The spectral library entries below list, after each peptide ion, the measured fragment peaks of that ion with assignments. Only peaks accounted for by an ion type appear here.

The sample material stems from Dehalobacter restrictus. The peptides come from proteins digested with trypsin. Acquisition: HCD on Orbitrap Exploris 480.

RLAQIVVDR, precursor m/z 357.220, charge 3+
112.087	3	imm(R-NH3)
157.108	2	y1-H2O
158.093	6	y1-NH3
175.119	58	y1
185.165	4	internal-IV-CO
187.108	2	internal-VD-CO
213.160	3	internal-IV
215.103	2	internal-VD
235.148	5	b4²⁺
270.193	12	b2
273.120	14	y2-NH3
290.146	14	y2
313.235	8	a3
341.230	32	b3
372.187	5	y3-NH3
389.214	87	y3
441.293	23	a4
452.262	4	b4-NH3
469.288	100	b4
471.256	2	y4-NH3
488.282	71	y4
554.377	38	a5
565.346	9	b5-NH3
582.372	33	b5
601.366	13	y5
712.401	2	y6-NH3
Confidence in the match: confident

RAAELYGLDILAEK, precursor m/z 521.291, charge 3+
129.102	6	y1-H2O
130.086	4	y1-NH3
136.076	100	imm(Y)
143.118	13	internal-GL-CO
147.113	10	y1
157.133	2	internal-LA-CO
171.113	6	internal-GL
185.128	3	internal-LA
193.097	2	internal-YG-CO
199.181	2	internal-IL-CO
201.087	2	internal-AE
201.123	10	internal-LD-CO
221.092	2	internal-YG
227.175	3	internal-IL
229.119	8	internal-LD
258.145	7	y2-H2O
276.156	9	y2
286.140	8	internal-GLD
299.183	3	b3
314.172	2	internal-AEL
342.203	7	internal-LDI
347.193	18	y3
399.224	6	internal-GLDI
400.230	7	a4
411.199	2	b4-NH3
413.239	4	internal-DILA
428.225	53	b4
449.205	2	internal-YGLD
460.276	19	y4
513.314	20	a5
523.299	4	b5-H2O
541.309	77	b5
555.350	1	y5-H2O
573.361	14	y5
676.378	10	a6
688.387	32	y6
704.373	12	b6
733.399	7	a7
761.393	38	b7
801.471	6	y7
840.481	1	y8-H2O
858.492	26	y8
874.475	2	b8
989.503	10	b9
1021.559	3	y9
1102.589	1	b10
Confidence in the match: confident

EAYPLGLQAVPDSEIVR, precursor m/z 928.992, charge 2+
136.076	54	imm(Y)
175.119	37	y1
183.149	23	internal-PL-CO
201.087	14	b2
211.144	7	internal-PL
268.167	17	internal-PLG
299.171	9	internal-GLQ
370.207	6	internal-GLQA
381.249	11	internal-PLGL
509.308	11	internal-PLGLQ
580.345	17	internal-PLGLQA
603.349	22	y5
747.424	14	y14²⁺
815.425	100	y7
914.495	30	y8
985.531	41	y9
1096.570	11	y10-NH3
1113.591	40	y10
1226.679	16	y11
1283.696	42	y12
1396.779	10	y13
1493.837	14	y14
Confidence in the match: confident